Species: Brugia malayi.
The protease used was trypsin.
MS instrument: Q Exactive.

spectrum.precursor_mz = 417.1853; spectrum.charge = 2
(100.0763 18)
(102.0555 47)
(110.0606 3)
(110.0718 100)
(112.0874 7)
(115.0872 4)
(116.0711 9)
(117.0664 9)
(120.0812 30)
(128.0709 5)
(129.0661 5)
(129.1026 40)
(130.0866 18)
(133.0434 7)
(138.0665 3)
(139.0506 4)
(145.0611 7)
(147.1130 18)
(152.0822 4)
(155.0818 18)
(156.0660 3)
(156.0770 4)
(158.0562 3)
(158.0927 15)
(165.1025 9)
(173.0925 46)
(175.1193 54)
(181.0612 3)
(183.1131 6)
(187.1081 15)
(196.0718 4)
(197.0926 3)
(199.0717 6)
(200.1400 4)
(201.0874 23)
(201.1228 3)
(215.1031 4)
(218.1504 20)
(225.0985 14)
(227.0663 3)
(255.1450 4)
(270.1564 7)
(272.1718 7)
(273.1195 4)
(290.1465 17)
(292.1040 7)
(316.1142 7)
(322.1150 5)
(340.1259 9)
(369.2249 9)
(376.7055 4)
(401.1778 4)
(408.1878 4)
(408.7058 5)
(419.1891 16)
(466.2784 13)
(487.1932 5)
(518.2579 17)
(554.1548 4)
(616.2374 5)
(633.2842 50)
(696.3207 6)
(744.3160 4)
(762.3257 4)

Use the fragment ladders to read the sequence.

From precursor m/z 417.1853 and charge 2+, the neutral mass comes to 832.356 Da.

Here is the y series, read from the C-terminus and starting from water plus a proton (19.018):
y1 175.1193: +156.1015 = R
y2 290.1465: +115.0272 = D
y3 419.1891: +129.0426 = E
y4 518.2579: +99.0688 = V
y5 633.2842: +115.0263 = D
y6 762.3257: +129.0415 = E
Gap between the last y ion and the whole peptide (MH+): 71.04 = A

For the b series, read from the N-terminus and start from a proton (1.007):
b2 201.0874: +200.0801 = a gap that may be A + E (this step gives no order)
b3 316.1142: +115.0268 = D

The match is the peptide AEDVEDR. Its calculated mass is 832.356 Da.

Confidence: firm, 99%
Fragment annotation:
mz,ion
175.1193,y1
633.2842,y5
102.0555,imm(E)
173.0925,a2
201.0874,b2
290.1465,y2
518.2579,y4
419.1891,y3
158.0927,y1-NH3
112.0874,imm(R-NH3)
316.1142,b3
744.3160,y6-H2O
401.1778,y3-H2O
762.3257,y6
273.1195,y2-NH3